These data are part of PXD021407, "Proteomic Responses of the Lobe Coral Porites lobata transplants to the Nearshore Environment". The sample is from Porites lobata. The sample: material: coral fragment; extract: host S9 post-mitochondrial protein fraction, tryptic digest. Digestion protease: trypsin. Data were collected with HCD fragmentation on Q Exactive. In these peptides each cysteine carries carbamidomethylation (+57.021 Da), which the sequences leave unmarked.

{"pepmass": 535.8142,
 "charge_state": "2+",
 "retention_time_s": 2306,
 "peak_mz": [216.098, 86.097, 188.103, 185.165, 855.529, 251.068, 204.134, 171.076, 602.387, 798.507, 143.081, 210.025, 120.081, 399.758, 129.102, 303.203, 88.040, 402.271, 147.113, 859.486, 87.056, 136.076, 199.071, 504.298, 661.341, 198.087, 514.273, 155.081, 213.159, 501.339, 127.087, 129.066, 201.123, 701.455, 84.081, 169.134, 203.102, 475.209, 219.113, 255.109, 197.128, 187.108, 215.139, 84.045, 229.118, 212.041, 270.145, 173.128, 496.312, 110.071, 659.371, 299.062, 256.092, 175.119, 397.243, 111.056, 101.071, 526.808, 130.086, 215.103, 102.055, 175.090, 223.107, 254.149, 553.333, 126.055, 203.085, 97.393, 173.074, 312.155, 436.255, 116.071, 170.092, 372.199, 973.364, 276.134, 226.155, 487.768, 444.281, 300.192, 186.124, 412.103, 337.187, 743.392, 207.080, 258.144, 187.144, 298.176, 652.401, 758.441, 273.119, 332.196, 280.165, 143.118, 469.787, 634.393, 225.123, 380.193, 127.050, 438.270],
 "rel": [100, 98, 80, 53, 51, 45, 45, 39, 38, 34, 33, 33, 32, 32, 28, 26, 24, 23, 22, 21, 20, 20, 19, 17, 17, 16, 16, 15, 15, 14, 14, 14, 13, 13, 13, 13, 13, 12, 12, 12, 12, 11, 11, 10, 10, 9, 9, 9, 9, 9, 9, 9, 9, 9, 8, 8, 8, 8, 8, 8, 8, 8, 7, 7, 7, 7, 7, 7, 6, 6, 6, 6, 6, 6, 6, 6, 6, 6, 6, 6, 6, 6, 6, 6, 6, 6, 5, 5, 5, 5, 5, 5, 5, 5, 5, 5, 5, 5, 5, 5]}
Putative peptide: NTGPVTVVVGK, 0.99
PTMs: none; Calculated monoisotopic mass: 1069.6132 Da; Mass error: +0.6 ppm; Explained intensity: 43%; Bonds covered: 9 of 10; Order not shown by the fragments: N1-T2
Fragment annotation:
147.113 y1
204.134 y2
303.203 y3
402.271 y4
501.339 y5
602.387 y6
701.455 y7
798.507 y8
399.758 y8^2
855.529 y9
216.098 b2
273.119 b3
129.102 y1-H2O
130.086 y1-NH3
186.124 y2-H2O
187.108 y2-NH3
469.787 y10-H2O^2
198.087 b2-H2O
199.071 b2-NH3
255.109 b3-H2O
256.092 b3-NH3
87.056 a1
188.103 a2
526.808 p-H2O^2
254.149 int GPV
280.165 int PVT-H2O
298.176 int PVT
300.192 int VTV
397.243 int PVTV
496.312 int PVTVV
84.081 imm. K-NH3